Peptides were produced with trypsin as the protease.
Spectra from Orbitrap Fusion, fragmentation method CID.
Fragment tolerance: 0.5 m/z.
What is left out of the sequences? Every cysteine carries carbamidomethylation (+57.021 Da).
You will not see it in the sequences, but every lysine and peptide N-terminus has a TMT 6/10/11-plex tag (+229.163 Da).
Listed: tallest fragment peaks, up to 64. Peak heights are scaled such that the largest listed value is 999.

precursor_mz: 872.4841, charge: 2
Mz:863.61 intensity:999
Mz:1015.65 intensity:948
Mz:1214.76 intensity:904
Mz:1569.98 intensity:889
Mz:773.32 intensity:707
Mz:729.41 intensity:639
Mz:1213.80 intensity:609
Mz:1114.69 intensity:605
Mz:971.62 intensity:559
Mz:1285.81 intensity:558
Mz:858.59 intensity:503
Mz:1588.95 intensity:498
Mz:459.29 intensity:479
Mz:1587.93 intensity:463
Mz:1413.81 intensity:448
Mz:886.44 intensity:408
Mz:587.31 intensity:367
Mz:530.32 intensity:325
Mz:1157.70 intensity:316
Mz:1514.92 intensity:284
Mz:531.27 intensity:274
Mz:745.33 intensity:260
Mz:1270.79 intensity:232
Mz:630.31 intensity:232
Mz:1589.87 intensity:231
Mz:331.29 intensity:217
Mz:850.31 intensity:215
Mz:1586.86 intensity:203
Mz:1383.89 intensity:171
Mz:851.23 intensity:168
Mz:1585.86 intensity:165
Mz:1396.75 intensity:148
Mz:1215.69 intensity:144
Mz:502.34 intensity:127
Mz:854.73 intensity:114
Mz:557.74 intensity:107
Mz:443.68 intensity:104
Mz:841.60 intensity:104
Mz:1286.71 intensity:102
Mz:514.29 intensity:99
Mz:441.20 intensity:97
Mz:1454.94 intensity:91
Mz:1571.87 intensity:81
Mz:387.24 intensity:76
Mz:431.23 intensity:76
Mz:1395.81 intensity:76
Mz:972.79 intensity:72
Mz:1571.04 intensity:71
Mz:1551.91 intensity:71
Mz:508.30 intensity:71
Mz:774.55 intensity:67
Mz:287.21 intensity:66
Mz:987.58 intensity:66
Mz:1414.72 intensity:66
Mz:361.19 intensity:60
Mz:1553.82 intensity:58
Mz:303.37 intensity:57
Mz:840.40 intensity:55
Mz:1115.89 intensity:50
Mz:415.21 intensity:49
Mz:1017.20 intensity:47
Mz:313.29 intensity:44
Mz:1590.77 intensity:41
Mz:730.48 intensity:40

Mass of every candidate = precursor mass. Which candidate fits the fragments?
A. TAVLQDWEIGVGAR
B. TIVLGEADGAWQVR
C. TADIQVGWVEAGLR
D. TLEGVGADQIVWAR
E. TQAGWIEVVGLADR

Chosen: E (TQAGWIEVVGLADR). Matched ions (b and y): 6 for A, 3 for B, 6 for C, 12 for D and 23 for E.

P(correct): 99%
What each peak is: [(303.37, "a1"), (331.29, "b1"), (361.19, "y3"), (431.23, "a2"), (441.20, "b2-H2O"), (459.29, "b2"), (502.34, "a3"), (514.29, "y5-NH3"), (530.32, "b3"), (587.31, "b4"), (630.31, "y6"), (729.41, "y7"), (730.48, "y7 M+1"), (745.33, "a5"), (773.32, "b5"), (840.40, "y8-H2O"), (841.60, "y8-NH3"), (858.59, "y8"), (863.61, "prec-H2O++"), (886.44, "b6"), (971.62, "y9"), (972.79, "y9 M+1"), (987.58, "a7"), (1015.65, "b7"), (1114.69, "b8"), (1157.70, "y10"), (1213.80, "b9"), (1214.76, "y11"), (1215.69, "y11 M+1"), (1270.79, "b10"), (1285.81, "y12"), (1286.71, "y12 M+1"), (1383.89, "b11"), (1395.81, "y13-H2O"), (1396.75, "y13-NH3"), (1413.81, "y13"), (1414.72, "y13 M+1"), (1454.94, "b12"), (1551.91, "b13-H2O"), (1569.98, "b13"), (1571.04, "b13 M+1")]